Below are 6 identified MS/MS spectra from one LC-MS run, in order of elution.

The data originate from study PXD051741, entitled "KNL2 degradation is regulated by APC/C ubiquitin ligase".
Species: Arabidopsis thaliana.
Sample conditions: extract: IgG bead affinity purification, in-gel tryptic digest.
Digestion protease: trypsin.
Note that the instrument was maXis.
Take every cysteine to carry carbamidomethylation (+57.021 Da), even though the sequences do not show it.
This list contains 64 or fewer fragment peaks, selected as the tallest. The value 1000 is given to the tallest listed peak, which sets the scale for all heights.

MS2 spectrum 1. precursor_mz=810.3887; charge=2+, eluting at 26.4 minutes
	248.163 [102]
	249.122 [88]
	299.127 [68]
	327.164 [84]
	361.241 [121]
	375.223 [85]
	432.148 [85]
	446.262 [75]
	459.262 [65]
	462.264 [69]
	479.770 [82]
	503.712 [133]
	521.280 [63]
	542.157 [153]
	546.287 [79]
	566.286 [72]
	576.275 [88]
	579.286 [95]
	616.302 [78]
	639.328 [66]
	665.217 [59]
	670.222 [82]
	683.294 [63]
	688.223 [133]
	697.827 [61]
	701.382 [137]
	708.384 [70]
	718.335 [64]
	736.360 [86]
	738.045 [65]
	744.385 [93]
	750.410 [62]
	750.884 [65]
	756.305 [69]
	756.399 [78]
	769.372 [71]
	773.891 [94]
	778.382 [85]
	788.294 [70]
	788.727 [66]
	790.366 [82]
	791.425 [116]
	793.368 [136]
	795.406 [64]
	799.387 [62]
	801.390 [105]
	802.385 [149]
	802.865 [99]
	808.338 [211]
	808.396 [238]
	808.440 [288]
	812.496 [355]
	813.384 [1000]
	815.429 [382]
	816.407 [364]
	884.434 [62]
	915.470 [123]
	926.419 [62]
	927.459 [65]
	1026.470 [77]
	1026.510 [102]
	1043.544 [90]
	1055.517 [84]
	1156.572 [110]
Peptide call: FTSQTQAM(+15.99)NAYITK [90%]
Elemental formula: C70H110N18O24S
Theoretical neutral mass: 1618.7661 Da
Matched intensity: 9%
Measured neutral mass: 1618.763 Da
Assignments:
248.16  y2
249.12  b2
361.24  y3
801.39  parent-H2O++
927.46  y8
1055.52  y9
1156.57  y10

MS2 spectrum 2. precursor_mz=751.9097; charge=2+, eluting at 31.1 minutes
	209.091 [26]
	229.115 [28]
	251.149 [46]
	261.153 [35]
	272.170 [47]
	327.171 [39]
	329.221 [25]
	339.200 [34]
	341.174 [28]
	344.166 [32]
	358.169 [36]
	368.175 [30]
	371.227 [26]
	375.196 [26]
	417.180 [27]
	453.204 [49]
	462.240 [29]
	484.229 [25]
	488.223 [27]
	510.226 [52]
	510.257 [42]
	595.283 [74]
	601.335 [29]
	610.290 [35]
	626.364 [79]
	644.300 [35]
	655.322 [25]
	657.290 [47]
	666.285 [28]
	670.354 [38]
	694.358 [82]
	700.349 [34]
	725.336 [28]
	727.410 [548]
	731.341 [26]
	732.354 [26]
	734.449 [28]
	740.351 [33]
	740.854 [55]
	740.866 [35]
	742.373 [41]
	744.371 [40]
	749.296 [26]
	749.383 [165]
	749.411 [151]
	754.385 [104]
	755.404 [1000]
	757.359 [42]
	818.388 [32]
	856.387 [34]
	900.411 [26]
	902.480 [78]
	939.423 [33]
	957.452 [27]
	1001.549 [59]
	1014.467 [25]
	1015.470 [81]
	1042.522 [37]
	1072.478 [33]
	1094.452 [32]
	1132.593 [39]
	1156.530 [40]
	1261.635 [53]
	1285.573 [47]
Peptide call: IKEMVSEEPLTVK [90%]
Elemental formula: C66H115N15O22S
Theoretical neutral mass: 1501.8062 Da
Matched intensity: 8%
Measured neutral mass: 1501.805 Da
Assignments:
329.22  y3-H2O
371.23  b3
601.34  b5
670.35  b6-H2O
902.48  y8
1001.55  y9
1132.59  y10
1261.64  y11

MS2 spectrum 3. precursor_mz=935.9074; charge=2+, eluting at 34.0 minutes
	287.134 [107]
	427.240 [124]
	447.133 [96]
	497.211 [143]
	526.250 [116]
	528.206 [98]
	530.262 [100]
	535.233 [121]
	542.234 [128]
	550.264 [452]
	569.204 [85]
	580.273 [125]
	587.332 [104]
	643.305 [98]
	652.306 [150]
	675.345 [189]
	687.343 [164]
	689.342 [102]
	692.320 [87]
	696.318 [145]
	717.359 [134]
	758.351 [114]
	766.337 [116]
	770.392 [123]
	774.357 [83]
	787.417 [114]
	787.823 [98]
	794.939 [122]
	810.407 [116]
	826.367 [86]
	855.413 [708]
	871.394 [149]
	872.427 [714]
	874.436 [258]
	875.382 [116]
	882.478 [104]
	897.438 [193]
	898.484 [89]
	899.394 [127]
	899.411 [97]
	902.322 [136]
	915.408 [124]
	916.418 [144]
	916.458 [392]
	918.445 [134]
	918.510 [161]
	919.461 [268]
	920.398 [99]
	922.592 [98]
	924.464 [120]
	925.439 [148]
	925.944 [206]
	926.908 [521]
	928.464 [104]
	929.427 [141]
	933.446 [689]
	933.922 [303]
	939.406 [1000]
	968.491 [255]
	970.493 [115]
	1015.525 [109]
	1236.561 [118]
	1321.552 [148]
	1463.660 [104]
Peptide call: EGVEDEEDLPAHPYDR [90%]
Elemental formula: C79H115N21O32
Theoretical neutral mass: 1869.8017 Da
Matched intensity: 20%
Measured neutral mass: 1869.800 Da
Assignments:
550.26  y4
758.35  y6
855.41  y7
871.39  y15++
926.91  parent-H2O++
968.49  y8
1321.55  b12

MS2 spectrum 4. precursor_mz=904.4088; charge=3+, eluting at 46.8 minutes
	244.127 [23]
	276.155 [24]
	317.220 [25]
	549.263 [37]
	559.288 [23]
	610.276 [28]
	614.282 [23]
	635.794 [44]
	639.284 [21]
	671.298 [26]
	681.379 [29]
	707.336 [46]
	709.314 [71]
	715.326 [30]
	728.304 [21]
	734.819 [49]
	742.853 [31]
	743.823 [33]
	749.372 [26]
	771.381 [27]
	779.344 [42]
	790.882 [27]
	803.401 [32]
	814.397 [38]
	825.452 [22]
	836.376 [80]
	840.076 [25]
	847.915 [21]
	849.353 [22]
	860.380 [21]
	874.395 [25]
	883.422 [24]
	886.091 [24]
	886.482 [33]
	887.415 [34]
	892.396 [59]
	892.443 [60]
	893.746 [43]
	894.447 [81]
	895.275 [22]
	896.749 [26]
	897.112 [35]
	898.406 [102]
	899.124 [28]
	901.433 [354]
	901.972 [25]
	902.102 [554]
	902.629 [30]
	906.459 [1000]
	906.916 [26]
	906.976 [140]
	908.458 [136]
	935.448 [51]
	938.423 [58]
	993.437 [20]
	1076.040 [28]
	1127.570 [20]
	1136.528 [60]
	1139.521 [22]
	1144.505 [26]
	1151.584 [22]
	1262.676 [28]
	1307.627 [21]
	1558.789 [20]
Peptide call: TPASEAGTVSGWGDTSASNVEASSWEK [90%]
Elemental formula: C114H171N31O46
Theoretical neutral mass: 2710.1994 Da
Matched intensity: 22%
Measured neutral mass: 2710.205 Da
Assignments:
276.16  y2
549.26  y4
614.28  b7
639.28  y12-NH3++
707.34  y6
715.33  b8
814.40  b9
836.38  y7
883.42  b10-H2O
898.41  parent-H2O+++
901.43  b10
935.45  y8
1136.53  y10
1144.51  b12

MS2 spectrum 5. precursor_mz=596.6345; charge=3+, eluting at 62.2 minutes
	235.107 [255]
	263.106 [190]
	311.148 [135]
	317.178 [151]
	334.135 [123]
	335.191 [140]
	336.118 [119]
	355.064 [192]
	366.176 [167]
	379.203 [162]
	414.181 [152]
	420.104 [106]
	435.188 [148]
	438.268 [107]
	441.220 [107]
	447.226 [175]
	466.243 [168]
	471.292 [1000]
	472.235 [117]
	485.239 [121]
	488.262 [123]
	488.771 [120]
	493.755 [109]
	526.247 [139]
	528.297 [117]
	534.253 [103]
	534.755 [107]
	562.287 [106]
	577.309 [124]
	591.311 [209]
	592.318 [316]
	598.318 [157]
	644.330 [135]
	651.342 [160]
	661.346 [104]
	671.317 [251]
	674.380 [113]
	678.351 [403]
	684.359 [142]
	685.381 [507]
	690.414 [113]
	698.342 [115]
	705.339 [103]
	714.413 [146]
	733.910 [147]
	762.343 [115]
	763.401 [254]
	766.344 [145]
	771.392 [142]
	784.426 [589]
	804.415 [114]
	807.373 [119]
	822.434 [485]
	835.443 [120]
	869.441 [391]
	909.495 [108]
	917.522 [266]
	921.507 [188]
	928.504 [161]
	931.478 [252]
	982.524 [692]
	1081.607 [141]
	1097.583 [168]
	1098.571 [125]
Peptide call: DFAVGDYVVHGPWLGR [90%]
Elemental formula: C84H118N22O22
Theoretical neutral mass: 1786.8791 Da
Matched intensity: 24%
Measured neutral mass: 1786.882 Da
Assignments:
235.11  a2
263.11  b2
334.14  b3
336.12  GDY internal
435.19  VGDY internal
592.32  y10++
678.35  y12++
685.38  y6
763.40  y14++
822.43  y7
921.51  y8

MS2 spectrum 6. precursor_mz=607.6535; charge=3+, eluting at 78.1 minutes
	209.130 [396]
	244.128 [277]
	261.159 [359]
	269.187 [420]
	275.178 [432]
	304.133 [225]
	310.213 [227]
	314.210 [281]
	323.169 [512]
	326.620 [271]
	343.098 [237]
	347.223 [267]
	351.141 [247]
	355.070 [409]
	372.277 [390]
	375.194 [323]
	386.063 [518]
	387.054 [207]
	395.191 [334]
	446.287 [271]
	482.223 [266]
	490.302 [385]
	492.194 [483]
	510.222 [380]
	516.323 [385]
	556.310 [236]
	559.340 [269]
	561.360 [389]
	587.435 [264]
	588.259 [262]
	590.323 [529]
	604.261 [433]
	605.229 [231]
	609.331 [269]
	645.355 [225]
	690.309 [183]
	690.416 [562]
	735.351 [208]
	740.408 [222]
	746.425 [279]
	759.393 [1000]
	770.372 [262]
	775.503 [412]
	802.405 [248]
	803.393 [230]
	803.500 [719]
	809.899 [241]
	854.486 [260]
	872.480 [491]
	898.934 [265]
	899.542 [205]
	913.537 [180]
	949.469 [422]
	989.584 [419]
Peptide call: TLVMLEDFLNEALANK [90%]
Elemental formula: C81H133N19O26S
Theoretical neutral mass: 1819.9390 Da
Matched intensity: 21%
Measured neutral mass: 1819.939 Da
Assignments:
244.13  y2-NH3
261.16  y2
314.21  b3
516.32  y5
645.36  y6
759.39  y7
802.41  b7
854.49  y8-H2O
872.48  y8
949.47  b8